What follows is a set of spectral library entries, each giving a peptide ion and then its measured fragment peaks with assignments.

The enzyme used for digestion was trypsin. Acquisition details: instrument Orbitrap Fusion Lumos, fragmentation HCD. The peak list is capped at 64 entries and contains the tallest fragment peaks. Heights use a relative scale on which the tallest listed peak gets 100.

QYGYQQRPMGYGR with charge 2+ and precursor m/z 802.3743
productMz:101.0710, rel_int:4, id:a1
productMz:110.0714, rel_int:6
productMz:112.0507, rel_int:17
productMz:120.0808, rel_int:5
productMz:129.1024, rel_int:25
productMz:130.0863, rel_int:4
productMz:136.0619, rel_int:100
productMz:136.0757, rel_int:20, id:immonium Y
productMz:147.1130, rel_int:9
productMz:152.0568, rel_int:5
productMz:161.0598, rel_int:13
productMz:169.0609, rel_int:4
productMz:173.4455, rel_int:4
productMz:173.4551, rel_int:13
productMz:175.1191, rel_int:21, id:y1
productMz:187.0717, rel_int:4
productMz:192.0769, rel_int:13
productMz:193.0972, rel_int:3
productMz:197.1286, rel_int:5
productMz:200.1395, rel_int:3
productMz:204.0868, rel_int:4
productMz:207.0767, rel_int:3
productMz:216.0882, rel_int:9
productMz:228.1346, rel_int:3
productMz:244.1663, rel_int:3
productMz:258.1092, rel_int:3
productMz:258.1448, rel_int:4
productMz:264.1348, rel_int:6, id:a2
productMz:272.1730, rel_int:4
productMz:292.1299, rel_int:3, id:b2
productMz:300.1557, rel_int:7
productMz:305.0536, rel_int:4
productMz:307.1434, rel_int:3
productMz:337.1879, rel_int:3
productMz:349.1518, rel_int:4, id:b3
productMz:375.1326, rel_int:3
productMz:376.2199, rel_int:3
productMz:452.2251, rel_int:4, id:y4
productMz:467.1930, rel_int:3
productMz:547.2142, rel_int:5
productMz:604.8104, rel_int:4
productMz:636.1225, rel_int:9
productMz:653.3329, rel_int:4
productMz:680.3193, rel_int:12, id:y6
productMz:703.3549, rel_int:3
productMz:725.3967, rel_int:3
productMz:736.3789, rel_int:3
productMz:751.3762, rel_int:3
productMz:784.8582, rel_int:11
productMz:793.3704, rel_int:22, id:parent-H2O++
productMz:793.8699, rel_int:47, id:parent-NH3++
productMz:800.4716, rel_int:36
productMz:819.3983, rel_int:4, id:y7-NH3
productMz:873.4441, rel_int:8
productMz:947.4528, rel_int:4, id:y8-NH3
productMz:964.4844, rel_int:3, id:y8
productMz:966.4916, rel_int:7
productMz:968.4708, rel_int:16
productMz:972.5016, rel_int:5
productMz:973.4894, rel_int:7
productMz:1006.5320, rel_int:4
productMz:1073.5563, rel_int:3
productMz:1174.6051, rel_int:4
productMz:1295.6021, rel_int:3, id:y11-NH3
Probability correct: 98%

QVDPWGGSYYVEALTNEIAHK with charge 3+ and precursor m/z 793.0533
productMz:120.0811, rel_int:29
productMz:129.1023, rel_int:10, id:y1-H2O
productMz:136.0760, rel_int:77, id:immonium Y
productMz:147.1131, rel_int:12, id:y1
productMz:159.0918, rel_int:20, id:immonium W
productMz:173.4544, rel_int:27
productMz:183.1131, rel_int:70
productMz:200.1396, rel_int:89, id:a2
productMz:210.1243, rel_int:11, id:b2-H2O
productMz:211.1079, rel_int:27, id:b2-NH3
productMz:228.1348, rel_int:36, id:b2
productMz:229.1187, rel_int:18, id:internal VE
productMz:235.1449, rel_int:10
productMz:246.1565, rel_int:15
productMz:256.1450, rel_int:28, id:internal PW-CO
productMz:284.1398, rel_int:16, id:internal PW
productMz:284.1725, rel_int:24, id:y2
productMz:325.1514, rel_int:51, id:b3-H2O
productMz:326.1354, rel_int:28, id:b3-NH3
productMz:343.1622, rel_int:30, id:b3
productMz:355.2098, rel_int:28, id:y3
productMz:423.1886, rel_int:30, id:b4-NH3
productMz:468.2948, rel_int:12, id:y4
productMz:487.2181, rel_int:10
productMz:498.7784, rel_int:11, id:y9++
productMz:568.2476, rel_int:11
productMz:581.2737, rel_int:22
productMz:597.3380, rel_int:11, id:y5
productMz:609.2731, rel_int:12, id:b5-NH3
productMz:612.8342, rel_int:10, id:y11++
productMz:627.2862, rel_int:10
productMz:659.3500, rel_int:10
productMz:665.3232, rel_int:10
productMz:673.3331, rel_int:10
productMz:679.0036, rel_int:33, id:y18+++
productMz:694.3611, rel_int:13, id:y12++
productMz:711.3797, rel_int:30, id:y6
productMz:760.3939, rel_int:22
productMz:787.0515, rel_int:25, id:parent-H2O+++
productMz:811.3434, rel_int:14
productMz:812.4280, rel_int:82, id:y7
productMz:831.4360, rel_int:13
productMz:848.4268, rel_int:20
productMz:876.4347, rel_int:54, id:y16++
productMz:910.4147, rel_int:11
productMz:925.5117, rel_int:49, id:y8
productMz:935.4651, rel_int:19
productMz:960.4697, rel_int:13, id:y17-H2O++
productMz:969.4741, rel_int:28, id:y17++
productMz:972.4238, rel_int:22, id:b9-H2O
productMz:990.4324, rel_int:11, id:b9
productMz:996.5479, rel_int:61, id:y9
productMz:1018.0009, rel_int:100, id:y18++
productMz:1048.5460, rel_int:22
productMz:1075.5095, rel_int:63, id:y19++
productMz:1107.5742, rel_int:13, id:y10-H2O
productMz:1125.5907, rel_int:77, id:y10
productMz:1135.4880, rel_int:27, id:b10-H2O
productMz:1153.4949, rel_int:12, id:b10
productMz:1154.4965, rel_int:14, id:b10 isotope
productMz:1224.6594, rel_int:38, id:y11
productMz:1234.5581, rel_int:10, id:b11-H2O
productMz:1387.7225, rel_int:15, id:y12
productMz:1388.7280, rel_int:17, id:y12 isotope
Probability correct: 99%

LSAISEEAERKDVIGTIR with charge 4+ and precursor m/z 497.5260
productMz:120.0814, rel_int:34
productMz:129.1028, rel_int:19
productMz:131.0821, rel_int:9
productMz:136.0763, rel_int:82
productMz:143.0822, rel_int:9
productMz:143.1185, rel_int:6
productMz:147.1134, rel_int:9
productMz:157.1342, rel_int:28
productMz:159.0771, rel_int:6
productMz:173.1292, rel_int:22, id:a2
productMz:175.1197, rel_int:10, id:y1
productMz:183.1136, rel_int:9, id:b2-H2O
productMz:185.1293, rel_int:6
productMz:185.1656, rel_int:8
productMz:191.0856, rel_int:9
productMz:200.1401, rel_int:5
productMz:201.1241, rel_int:18, id:b2
productMz:216.1240, rel_int:9
productMz:219.1501, rel_int:29
productMz:233.1659, rel_int:5
productMz:237.1244, rel_int:7
productMz:247.1452, rel_int:12
productMz:249.1608, rel_int:8
productMz:254.1510, rel_int:9, id:b3-H2O
productMz:272.1617, rel_int:5, id:b3
productMz:360.2094, rel_int:46
productMz:366.6888, rel_int:5
productMz:375.6943, rel_int:13
productMz:391.7455, rel_int:9
productMz:428.7450, rel_int:6
productMz:446.2740, rel_int:13, id:y4
productMz:460.2215, rel_int:7
productMz:475.2896, rel_int:7
productMz:514.2630, rel_int:9
productMz:514.3011, rel_int:12
productMz:515.3035, rel_int:13
productMz:534.9551, rel_int:17, id:y14+++
productMz:559.3567, rel_int:8, id:y5
productMz:571.2855, rel_int:5
productMz:572.6498, rel_int:15, id:y15+++
productMz:596.3289, rel_int:12, id:y16+++
productMz:597.3012, rel_int:21
productMz:615.3126, rel_int:57
productMz:622.3579, rel_int:15
productMz:625.3395, rel_int:20, id:y17+++
productMz:629.3693, rel_int:11, id:y11++
productMz:643.3429, rel_int:5
productMz:644.3456, rel_int:9
productMz:644.4365, rel_int:6
productMz:658.4268, rel_int:6, id:y6
productMz:693.8905, rel_int:16, id:y12++
productMz:699.4075, rel_int:6
productMz:719.4109, rel_int:79
productMz:734.3478, rel_int:5
productMz:742.4117, rel_int:16
productMz:743.4141, rel_int:40
productMz:750.3814, rel_int:10
productMz:758.4120, rel_int:19, id:y13++
productMz:772.4946, rel_int:9
productMz:778.3750, rel_int:28
productMz:785.4175, rel_int:9
productMz:792.9226, rel_int:5, id:y14-H2O++
productMz:801.9282, rel_int:100, id:y14++
productMz:858.4699, rel_int:15, id:y15++
Probability correct: 99%

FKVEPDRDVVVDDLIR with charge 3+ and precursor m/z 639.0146
productMz:110.0717, rel_int:6
productMz:120.0813, rel_int:47, id:immonium F
productMz:129.1027, rel_int:68
productMz:133.0435, rel_int:7
productMz:136.0762, rel_int:42
productMz:147.1133, rel_int:7
productMz:157.1341, rel_int:4
productMz:159.0922, rel_int:5
productMz:162.0226, rel_int:6
productMz:169.1341, rel_int:5
productMz:173.1291, rel_int:5
productMz:175.1196, rel_int:8, id:y1
productMz:179.0491, rel_int:33
productMz:199.1811, rel_int:12
productMz:200.1400, rel_int:4
productMz:201.1240, rel_int:5
productMz:207.1136, rel_int:4
productMz:227.1763, rel_int:9
productMz:228.1352, rel_int:5
productMz:233.1657, rel_int:13
productMz:234.1246, rel_int:6
productMz:235.1450, rel_int:20
productMz:256.1665, rel_int:4
productMz:261.1605, rel_int:6
productMz:263.1400, rel_int:13
productMz:276.1718, rel_int:23, id:b2
productMz:280.0974, rel_int:30
productMz:283.1453, rel_int:32
productMz:311.1404, rel_int:13
productMz:375.2406, rel_int:10, id:b3
productMz:380.1621, rel_int:8
productMz:398.1729, rel_int:5
productMz:401.2888, rel_int:8, id:y3
productMz:425.7174, rel_int:6
productMz:507.2495, rel_int:7
productMz:516.3162, rel_int:7, id:y4
productMz:544.2876, rel_int:5
productMz:589.9936, rel_int:12, id:y15+++
productMz:600.3425, rel_int:5, id:y10++
productMz:631.3416, rel_int:5, id:y5
productMz:633.3467, rel_int:5, id:parent-NH3+++
productMz:649.3156, rel_int:4
productMz:702.3490, rel_int:17
productMz:706.3832, rel_int:30, id:y12++
productMz:730.4125, rel_int:7, id:y6
productMz:737.8841, rel_int:9
productMz:758.8909, rel_int:19
productMz:762.3997, rel_int:4
productMz:770.9047, rel_int:28, id:y13++
productMz:777.3740, rel_int:22
productMz:793.3683, rel_int:10
productMz:801.4357, rel_int:4
productMz:815.4330, rel_int:16
productMz:820.4387, rel_int:100, id:y14++
productMz:825.3777, rel_int:5
productMz:850.4265, rel_int:19
productMz:856.9521, rel_int:4
productMz:865.9562, rel_int:4
productMz:876.4434, rel_int:6
productMz:902.4055, rel_int:4
productMz:938.4606, rel_int:6
productMz:963.4744, rel_int:26
productMz:1013.4905, rel_int:10
productMz:1051.5453, rel_int:4
Probability correct: 99%

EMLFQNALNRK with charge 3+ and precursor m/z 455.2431
productMz:101.0715, rel_int:8, id:immonium Q
productMz:102.0555, rel_int:8, id:a1
productMz:104.0533, rel_int:6, id:immonium M
productMz:110.0718, rel_int:7
productMz:120.0813, rel_int:95, id:immonium F
productMz:129.1028, rel_int:29, id:y1-H2O
productMz:130.0868, rel_int:9, id:y1-NH3
productMz:136.0763, rel_int:66
productMz:143.1185, rel_int:10
productMz:147.1134, rel_int:16, id:y1
productMz:157.1342, rel_int:28, id:internal AL-CO
productMz:165.1030, rel_int:20
productMz:167.0822, rel_int:80
productMz:173.1291, rel_int:7
productMz:175.1197, rel_int:15
productMz:185.0928, rel_int:27
productMz:185.1292, rel_int:8, id:internal AL
productMz:185.1656, rel_int:15
productMz:199.1812, rel_int:16
productMz:200.1401, rel_int:10
productMz:201.1241, rel_int:8
productMz:204.1351, rel_int:10
productMz:214.1195, rel_int:11
productMz:215.0858, rel_int:14
productMz:215.1399, rel_int:6
productMz:217.1377, rel_int:8
productMz:233.0963, rel_int:25, id:a2
productMz:233.1658, rel_int:33, id:internal LF-CO
productMz:243.0809, rel_int:8, id:b2-H2O
productMz:249.1608, rel_int:40
productMz:259.1089, rel_int:8
productMz:261.0912, rel_int:7, id:b2
productMz:261.1607, rel_int:9, id:internal LF
productMz:274.1885, rel_int:6
productMz:276.1355, rel_int:24, id:internal FQ
productMz:277.1559, rel_int:11
productMz:303.2041, rel_int:7
productMz:327.2041, rel_int:12
productMz:356.1653, rel_int:7, id:b3-H2O
productMz:358.2157, rel_int:11, id:y6++
productMz:402.2475, rel_int:7
productMz:404.7270, rel_int:6
productMz:413.2400, rel_int:29
productMz:413.7334, rel_int:53, id:y7-NH3++
productMz:417.2586, rel_int:19, id:y3
productMz:422.2453, rel_int:35, id:y7++
productMz:464.7190, rel_int:12
productMz:478.2613, rel_int:18
productMz:487.2667, rel_int:8, id:y8-NH3++
productMz:495.7795, rel_int:100, id:y8++
productMz:515.3317, rel_int:6
productMz:530.3408, rel_int:31, id:y4
productMz:537.8085, rel_int:11
productMz:538.2543, rel_int:6
productMz:552.3218, rel_int:46, id:y9++
productMz:587.3396, rel_int:17
productMz:601.3802, rel_int:22, id:y5
productMz:629.4003, rel_int:35
productMz:698.3957, rel_int:10, id:y6-NH3
productMz:715.4230, rel_int:56, id:y6
productMz:742.4848, rel_int:10
productMz:826.4559, rel_int:9, id:y7-NH3
productMz:843.4812, rel_int:20, id:y7
productMz:847.4805, rel_int:8
Probability correct: 99%

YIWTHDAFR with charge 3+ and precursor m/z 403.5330
productMz:86.0969, rel_int:40, id:immonium L/I
productMz:91.0548, rel_int:3
productMz:110.0719, rel_int:10, id:immonium H
productMz:119.0497, rel_int:5
productMz:120.0814, rel_int:15, id:immonium F
productMz:129.1029, rel_int:10
productMz:130.0658, rel_int:8
productMz:130.0869, rel_int:3
productMz:132.0814, rel_int:4
productMz:136.0763, rel_int:100, id:immonium Y
productMz:141.1029, rel_int:8
productMz:143.1186, rel_int:3
productMz:147.0448, rel_int:2
productMz:147.1135, rel_int:6
productMz:157.1342, rel_int:5
productMz:158.0931, rel_int:3, id:y1-NH3
productMz:159.0923, rel_int:21, id:immonium W
productMz:170.0608, rel_int:5
productMz:173.1292, rel_int:6
productMz:175.1198, rel_int:16, id:y1
productMz:185.1293, rel_int:4
productMz:187.0874, rel_int:2
productMz:199.1813, rel_int:5
productMz:201.1242, rel_int:3
productMz:215.1399, rel_int:3
productMz:218.1509, rel_int:5
productMz:227.1764, rel_int:3
productMz:231.1139, rel_int:5
productMz:239.1149, rel_int:4, id:internal TH
productMz:243.1349, rel_int:3
productMz:249.1245, rel_int:3
productMz:249.1608, rel_int:31, id:a2
productMz:253.0950, rel_int:3, id:internal HD
productMz:260.1406, rel_int:2
productMz:265.1195, rel_int:6
productMz:271.1090, rel_int:2
productMz:272.1769, rel_int:4, id:internal IW-CO
productMz:288.2043, rel_int:11
productMz:293.1146, rel_int:3
productMz:294.1826, rel_int:4
productMz:300.1723, rel_int:2, id:internal IW
productMz:322.1890, rel_int:3, id:y2
productMz:323.1603, rel_int:28, id:y5++
productMz:329.1836, rel_int:3
productMz:364.6790, rel_int:2, id:y6-H2O++
productMz:373.6844, rel_int:13, id:y6++
productMz:393.2264, rel_int:14, id:y3
productMz:401.2890, rel_int:3
productMz:417.2477, rel_int:8
productMz:449.2059, rel_int:3
productMz:458.2114, rel_int:17, id:y7-NH3++
productMz:460.2788, rel_int:5
productMz:466.7243, rel_int:7, id:y7++
productMz:508.2535, rel_int:21, id:y4
productMz:509.3098, rel_int:2
productMz:514.3733, rel_int:10
productMz:520.2785, rel_int:7
productMz:526.3370, rel_int:3
productMz:530.3319, rel_int:8
productMz:573.3627, rel_int:5
productMz:627.3486, rel_int:2
productMz:643.4164, rel_int:5
productMz:645.3128, rel_int:20, id:y5
productMz:746.3601, rel_int:21, id:y6
Probability correct: 99%